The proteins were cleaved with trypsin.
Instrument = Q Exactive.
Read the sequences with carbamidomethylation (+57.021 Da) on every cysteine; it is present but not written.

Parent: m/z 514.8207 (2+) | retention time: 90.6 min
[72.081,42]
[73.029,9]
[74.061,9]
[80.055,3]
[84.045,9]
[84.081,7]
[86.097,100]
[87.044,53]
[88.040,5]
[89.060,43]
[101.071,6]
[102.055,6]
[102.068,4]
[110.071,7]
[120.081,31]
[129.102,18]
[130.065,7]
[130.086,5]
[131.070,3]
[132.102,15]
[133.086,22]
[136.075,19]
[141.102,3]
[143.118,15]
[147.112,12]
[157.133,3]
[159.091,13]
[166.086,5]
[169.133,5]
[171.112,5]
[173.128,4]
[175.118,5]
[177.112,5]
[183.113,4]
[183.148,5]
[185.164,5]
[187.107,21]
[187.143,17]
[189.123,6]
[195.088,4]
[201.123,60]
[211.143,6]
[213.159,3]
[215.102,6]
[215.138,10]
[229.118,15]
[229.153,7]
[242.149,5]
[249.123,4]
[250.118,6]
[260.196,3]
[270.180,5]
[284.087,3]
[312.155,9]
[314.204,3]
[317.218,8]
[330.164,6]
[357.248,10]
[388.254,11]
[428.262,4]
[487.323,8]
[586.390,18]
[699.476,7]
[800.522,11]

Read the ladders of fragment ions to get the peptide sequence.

Taking the precursor at m/z 514.8207 with its charge of 2+, we get a neutral mass of 1027.627 Da.

The y ladder begins at 19.018 (water plus a proton) and is read from the C-terminus:
y1 147.112: +128.094 = K
y2 260.196: +113.084 = L/I
y3 317.218: +57.022 = G
y4 388.254: +71.036 = A
y5 487.323: +99.069 = V
y6 586.390: +99.067 = V
y7 699.476: +113.086 = L/I
y8 800.522: +101.046 = T
Taking the last y ion from MH+ leaves 228.11 = possibly D + L/I, or E + V, or M + P

b ions, from the N-terminus, starting at a proton (1.007):
b2 229.118: +228.111 = possibly D + L/I, or E + V, or M + P
b3 330.164: +101.046 = T

So far the sequence reads <gap 228.111>TLVVAGLK, with masses in place of the unread parts. L = Leu or Ile.

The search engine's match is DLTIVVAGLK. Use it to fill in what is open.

Gap 228.111 -> DL (228.111)
Calculated mass 1027.628 Da; observed 1027.627 Da.

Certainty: 99%
Peaks accounted for: 72.08 is immonium V, 74.06 is immonium T, 84.08 is immonium K-NH3, 86.10 is immonium L/I, 88.04 is a1, 129.10 is y1-H2O, 130.09 is y1-NH3, 143.12 is internal-VA-CO, 147.11 is y1, 171.11 is internal-VA, 185.16 is internal-IV-CO, 187.14 is internal-LT-CO, 201.12 is a2, 213.16 is internal-IV, 215.14 is internal-LT, 229.12 is b2, 242.15 is internal-AGL, 260.20 is y2, 270.18 is internal-VVA, 312.16 is b3-H2O, 314.20 is internal-TIV, 317.22 is y3, 330.16 is b3, 388.25 is y4, 487.32 is y5, 586.39 is y6, 699.48 is y7, 800.52 is y8